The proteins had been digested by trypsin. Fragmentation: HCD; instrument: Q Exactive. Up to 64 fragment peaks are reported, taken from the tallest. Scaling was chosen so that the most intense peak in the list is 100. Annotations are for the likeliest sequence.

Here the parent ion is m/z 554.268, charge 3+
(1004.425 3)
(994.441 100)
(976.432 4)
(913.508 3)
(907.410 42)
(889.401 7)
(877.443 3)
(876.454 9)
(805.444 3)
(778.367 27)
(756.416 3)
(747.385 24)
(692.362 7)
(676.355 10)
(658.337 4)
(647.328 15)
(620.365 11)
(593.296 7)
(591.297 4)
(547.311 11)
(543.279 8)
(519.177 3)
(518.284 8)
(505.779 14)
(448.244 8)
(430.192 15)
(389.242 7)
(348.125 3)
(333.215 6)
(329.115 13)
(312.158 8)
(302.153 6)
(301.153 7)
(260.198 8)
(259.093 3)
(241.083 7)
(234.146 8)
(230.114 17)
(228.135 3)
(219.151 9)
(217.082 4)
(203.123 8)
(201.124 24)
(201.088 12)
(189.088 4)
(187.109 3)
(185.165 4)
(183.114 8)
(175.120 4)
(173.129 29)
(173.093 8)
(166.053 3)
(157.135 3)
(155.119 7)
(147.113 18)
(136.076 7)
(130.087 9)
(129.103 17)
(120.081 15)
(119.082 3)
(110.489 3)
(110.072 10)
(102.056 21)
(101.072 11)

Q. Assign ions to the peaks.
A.
147.113	y1 +K
234.146	y2 +S
333.215	y3 +V
448.244	y4 +D
547.311	y5 +V
676.355	y6 +E
747.385	y7 +A
230.114	b2 +TQ
301.153	b3 +A
430.192	b4 +E
543.279	b5 +I
129.103	y1-H2O
130.087	y1-NH3
658.337	y6-H2O
101.072	Q immonium
102.056	E immonium

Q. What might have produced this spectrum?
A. TQAEINQEAEVDVSK
Confidence in the match: very likely, 90%
Likely co-fragmented peptide: ISEMEEELK, 2+, precursor 554.27. Ions: b2 201.124, y2 260.198, y3 389.242, y4 518.284, y5 647.328, y6 778.367, y7 907.410, y8 994.441